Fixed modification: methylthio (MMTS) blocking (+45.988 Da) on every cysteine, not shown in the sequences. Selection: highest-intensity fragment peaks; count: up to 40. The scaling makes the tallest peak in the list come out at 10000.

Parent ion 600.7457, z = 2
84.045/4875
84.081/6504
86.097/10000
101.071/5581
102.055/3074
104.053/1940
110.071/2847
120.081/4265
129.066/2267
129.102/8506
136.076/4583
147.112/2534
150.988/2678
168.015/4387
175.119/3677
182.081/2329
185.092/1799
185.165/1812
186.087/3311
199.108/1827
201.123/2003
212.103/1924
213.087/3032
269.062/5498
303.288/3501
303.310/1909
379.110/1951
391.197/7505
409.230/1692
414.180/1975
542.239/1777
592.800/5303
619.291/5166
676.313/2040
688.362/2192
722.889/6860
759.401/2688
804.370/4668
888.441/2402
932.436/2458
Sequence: KFDPMGQQTC [firm]
Mods: only the fixed ones
Elemental formula: C49H77N13O16S3
Theoretical neutral mass: 1199.4773 Da
Mass error: -0.4 ppm
Explained intensity: 42%
Cleavages seen: 6 of 9
From protein: H/ACA ribonucleoprotein complex subunit 3 (Nop10, Q9CQS2)
Organism: Mus musculus
Precursor neutral mass: 1199.477 Da
Interpreted peaks: Q-NH3 immonium = 84.045, K-NH3 immonium = 84.081, Q immonium = 101.071, M immonium = 104.053, F immonium = 120.081, y1 = 168.015, y2 = 269.062, y3-H2O = 379.110, b3 = 391.197, internal-PMGQ = 414.180, internal-PMGQQ = 542.239, b5 = 619.291, b6 = 676.313, b7 = 804.370, b8 = 932.436

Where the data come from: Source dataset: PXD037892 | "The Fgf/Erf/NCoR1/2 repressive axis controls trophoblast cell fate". Sample organism: Mus musculus. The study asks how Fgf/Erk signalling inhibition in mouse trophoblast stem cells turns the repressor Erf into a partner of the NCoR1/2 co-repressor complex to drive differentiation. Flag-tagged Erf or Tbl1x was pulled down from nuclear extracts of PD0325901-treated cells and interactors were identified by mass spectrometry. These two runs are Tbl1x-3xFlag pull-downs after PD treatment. Conditions of this sample: strain: TSGFP trophoblast stem cell line; material: trophoblast stem cells; genotype: Tbl1x-3xFlag overexpression; treatment: PD0325901; dose: 3 µM; extract: anti-FLAG co-immunoprecipitation of nuclear extract, on-bead digest; method: Q Exactive HF. The protease used was trypsin. Peptide fragmentation: HCD.